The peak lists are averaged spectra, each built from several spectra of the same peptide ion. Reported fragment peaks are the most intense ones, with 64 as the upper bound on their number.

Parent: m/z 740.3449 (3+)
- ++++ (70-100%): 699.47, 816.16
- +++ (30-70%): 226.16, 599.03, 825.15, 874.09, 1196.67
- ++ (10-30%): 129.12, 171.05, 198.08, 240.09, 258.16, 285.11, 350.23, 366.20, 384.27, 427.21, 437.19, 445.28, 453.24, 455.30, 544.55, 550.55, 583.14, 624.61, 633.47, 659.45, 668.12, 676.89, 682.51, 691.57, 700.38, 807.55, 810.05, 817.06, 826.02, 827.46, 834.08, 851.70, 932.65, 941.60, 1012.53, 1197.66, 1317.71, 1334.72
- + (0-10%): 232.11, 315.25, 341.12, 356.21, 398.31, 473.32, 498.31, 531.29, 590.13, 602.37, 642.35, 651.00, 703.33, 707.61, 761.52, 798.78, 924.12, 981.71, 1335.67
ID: SGLGSAPQASS[+79.9663]PSANKPANGQGR
Reliability: likely
Close rivals: SGLGSAPQAS[+79.9663]SPSANKPANGQGR - unlikely
Assignments (top candidate):
232.11 y2
531.29 y5
602.37 y6
699.47 y7
827.46 y8
941.60 y9
1012.53 y10
550.55 y11²⁺
1196.67 y12
599.03 y12²⁺
682.51 y13²⁺
874.09 y17²⁺
583.14 y17³⁺
981.71 y20²⁺
258.16 b3
315.25 b4
473.32 b6
633.47 y13-H3PO4²⁺
676.89 y14-H3PO4²⁺
932.65 y20-H3PO4²⁺
240.09 b3-H2O
384.27 b5-H2O
445.28 a6
455.30 b6-H2O or y13³⁺
825.15 y17-H3PO4²⁺ or y16²⁺
707.61 parent-H3PO4³⁺
700.38 y7 13C
1197.66 y12 13C

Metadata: Sample from Zea mays. Dissociation method: HCD. Expect fragment mass errors of up to 0.5 m/z.